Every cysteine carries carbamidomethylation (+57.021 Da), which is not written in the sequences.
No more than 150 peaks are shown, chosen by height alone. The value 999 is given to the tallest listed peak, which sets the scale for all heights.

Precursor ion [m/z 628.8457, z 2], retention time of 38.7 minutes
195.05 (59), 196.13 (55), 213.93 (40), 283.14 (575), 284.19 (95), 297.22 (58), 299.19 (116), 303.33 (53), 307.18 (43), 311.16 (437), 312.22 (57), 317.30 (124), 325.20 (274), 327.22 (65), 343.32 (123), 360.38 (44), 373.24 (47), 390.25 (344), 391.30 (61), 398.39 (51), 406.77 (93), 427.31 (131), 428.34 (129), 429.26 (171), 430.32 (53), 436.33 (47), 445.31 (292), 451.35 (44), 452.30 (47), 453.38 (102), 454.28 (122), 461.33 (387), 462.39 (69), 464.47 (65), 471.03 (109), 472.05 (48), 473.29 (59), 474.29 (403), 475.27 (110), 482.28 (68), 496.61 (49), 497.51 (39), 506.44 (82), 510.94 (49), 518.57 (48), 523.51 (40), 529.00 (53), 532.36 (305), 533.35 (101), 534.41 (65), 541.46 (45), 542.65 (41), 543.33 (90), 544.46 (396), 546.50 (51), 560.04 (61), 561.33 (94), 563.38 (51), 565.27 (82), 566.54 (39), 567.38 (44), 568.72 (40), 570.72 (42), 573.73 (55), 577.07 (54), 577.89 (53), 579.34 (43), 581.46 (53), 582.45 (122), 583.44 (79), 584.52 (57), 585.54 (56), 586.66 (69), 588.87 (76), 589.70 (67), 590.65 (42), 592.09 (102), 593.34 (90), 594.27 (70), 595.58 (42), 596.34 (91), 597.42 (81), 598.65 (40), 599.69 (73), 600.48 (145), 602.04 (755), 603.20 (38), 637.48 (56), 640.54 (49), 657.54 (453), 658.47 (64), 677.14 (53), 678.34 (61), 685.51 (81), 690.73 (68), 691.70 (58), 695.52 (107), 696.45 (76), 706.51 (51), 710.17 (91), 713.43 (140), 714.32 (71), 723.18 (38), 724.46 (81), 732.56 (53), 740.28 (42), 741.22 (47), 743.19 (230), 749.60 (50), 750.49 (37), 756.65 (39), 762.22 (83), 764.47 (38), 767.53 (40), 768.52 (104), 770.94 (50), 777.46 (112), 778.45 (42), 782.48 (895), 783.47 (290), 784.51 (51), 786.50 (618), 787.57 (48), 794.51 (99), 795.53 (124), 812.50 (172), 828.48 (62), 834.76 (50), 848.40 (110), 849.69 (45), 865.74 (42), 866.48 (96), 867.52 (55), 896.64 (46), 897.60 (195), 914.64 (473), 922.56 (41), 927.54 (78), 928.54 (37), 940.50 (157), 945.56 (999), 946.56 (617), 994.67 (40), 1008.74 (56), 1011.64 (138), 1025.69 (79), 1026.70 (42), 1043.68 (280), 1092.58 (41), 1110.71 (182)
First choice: (fo)-GKEQELVQAVK
Probability: 0.45
Other contenders: GK(fo)EQELVQAVK (0.40)
Too few site-determining ions to place the modification firmly.
Measured neutral mass: 1255.677 Da
Explained peaks, assuming the first: 317.30: y3, 325.20: b3-H2O, 343.32: b3, 427.31: y4-H2O, 445.31: y4, 453.38: b4-H2O, 454.28: b4-NH3, 471.03: b8++, 544.46: y5, 600.48: b5, 640.54: y6-NH3, 657.54: y6, 658.47: y6 isotope, 695.52: b6-H2O, 713.43: b6, 714.32: b6 isotope, 768.52: y7-H2O, 786.50: y7, 787.57: y7 isotope, 794.51: b7-H2O, 795.53: b7-NH3, 812.50: b7, 896.64: y8-H2O, 897.60: y8-NH3, 914.64: y8, 922.56: b8-H2O, 940.50: b8, 994.67: b9-NH3, 1011.64: b9, 1025.69: y9-H2O, 1043.68: y9, 1110.71: b10

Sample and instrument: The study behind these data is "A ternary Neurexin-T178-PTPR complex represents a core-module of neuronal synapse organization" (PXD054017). The study covers Mus musculus and Rattus norvegicus. Experimental condition: material: brain membrane fraction; treatment: affinity purification with anti-RTN4R; method: Orbitrap Elite, CID top10. Proteins were proteolysed with trypsin. MS2 resolution: low (0.5 m/z tolerance).